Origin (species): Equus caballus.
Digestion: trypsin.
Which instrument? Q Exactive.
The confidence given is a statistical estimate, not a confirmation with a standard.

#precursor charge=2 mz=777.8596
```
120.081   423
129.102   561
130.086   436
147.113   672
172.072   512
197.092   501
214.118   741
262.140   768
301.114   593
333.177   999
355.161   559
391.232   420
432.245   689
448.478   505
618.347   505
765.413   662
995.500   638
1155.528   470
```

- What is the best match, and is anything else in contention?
    VNGEC(cam)TEFSVVADK (prob. 99%)

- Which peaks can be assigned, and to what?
  147.113: y1 | 262.140: y2 | 333.177: y3 | 432.245: y4 | 618.347: y6 | 765.413: y7 | 995.500: y9 | 1155.528: y10 | 214.118: b2 | 129.102: y1-H2O | 130.086: y1-NH3 | 197.092: b2-NH3 | 172.072: internal NG | 301.114: internal NGE | 120.081: Imm-F

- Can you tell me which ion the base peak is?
  What appears at m/z 333.177 is y3, namely the last 3 residues (ADK), charge 1+.

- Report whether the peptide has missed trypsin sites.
  None.